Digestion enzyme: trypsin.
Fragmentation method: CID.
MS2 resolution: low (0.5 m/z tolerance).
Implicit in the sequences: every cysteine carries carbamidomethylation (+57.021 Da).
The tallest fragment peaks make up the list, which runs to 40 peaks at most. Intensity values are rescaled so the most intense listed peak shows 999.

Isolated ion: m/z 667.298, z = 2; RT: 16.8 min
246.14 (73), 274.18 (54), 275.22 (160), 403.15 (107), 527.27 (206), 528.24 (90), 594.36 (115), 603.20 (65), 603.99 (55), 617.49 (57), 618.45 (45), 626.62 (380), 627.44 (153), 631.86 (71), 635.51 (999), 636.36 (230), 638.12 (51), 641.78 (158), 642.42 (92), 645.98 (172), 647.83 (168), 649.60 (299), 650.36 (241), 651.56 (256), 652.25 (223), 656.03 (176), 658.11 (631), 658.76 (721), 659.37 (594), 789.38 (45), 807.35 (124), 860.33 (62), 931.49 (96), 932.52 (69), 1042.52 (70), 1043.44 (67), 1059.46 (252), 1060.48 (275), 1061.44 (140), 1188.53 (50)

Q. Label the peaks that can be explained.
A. 275.22 [y(2)], 527.27 [y(4)], 642.42 [y(5)], 860.33 [y(7)], 931.49 [y(8)], 1060.48 [y(9)], 274.18 [b(2)], 403.15 [b(3)], 807.35 [b(7)], 1059.46 [b(9)], 594.36 [b(10)²⁺], 1042.52 [y(9)-H2O], 246.14 [a(2)], 658.76 [prec-H2O²⁺], 528.24 [y(4) M+1], 932.52 [y(8) M+1], 1061.44 [y(9) M+1]

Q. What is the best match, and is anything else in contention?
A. CLEAAM(ox)DHDKK (high)

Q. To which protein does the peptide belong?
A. Lon protease (lon, P0A9M0), residues 39 to 49.